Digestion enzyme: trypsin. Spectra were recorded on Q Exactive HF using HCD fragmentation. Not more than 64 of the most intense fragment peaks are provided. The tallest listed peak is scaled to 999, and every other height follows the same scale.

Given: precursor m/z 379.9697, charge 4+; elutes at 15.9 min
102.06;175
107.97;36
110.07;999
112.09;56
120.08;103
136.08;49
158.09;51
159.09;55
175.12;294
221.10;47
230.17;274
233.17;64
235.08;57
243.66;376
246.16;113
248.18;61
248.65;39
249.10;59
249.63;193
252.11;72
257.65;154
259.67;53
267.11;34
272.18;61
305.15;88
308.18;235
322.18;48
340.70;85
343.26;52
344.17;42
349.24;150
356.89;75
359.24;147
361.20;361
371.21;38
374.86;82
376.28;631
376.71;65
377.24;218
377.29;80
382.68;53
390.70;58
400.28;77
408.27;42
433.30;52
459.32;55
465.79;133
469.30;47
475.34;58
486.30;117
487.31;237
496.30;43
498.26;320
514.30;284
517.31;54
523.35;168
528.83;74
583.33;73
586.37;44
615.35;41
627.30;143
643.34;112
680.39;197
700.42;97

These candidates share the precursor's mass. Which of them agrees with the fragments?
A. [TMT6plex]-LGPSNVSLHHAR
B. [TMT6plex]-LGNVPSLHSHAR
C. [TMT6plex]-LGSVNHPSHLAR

C fits best.

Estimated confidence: confident
Fragment matches: 110.07: imm. H | 112.09: imm. R-NH3 | 158.09: y1-NH3 | 175.12: y1 | 230.17: whole tag | 246.16: y2 | 248.65: y4 2+ | 340.70: y6 2+ | 343.26: b1 | 359.24: y3 | 400.28: b2 | 459.32: a3 | 469.30: b3-H2O | 487.31: b3 | 496.30: y4 | 583.33: y5 | 586.37: b4 | 680.39: y6 | 700.42: b5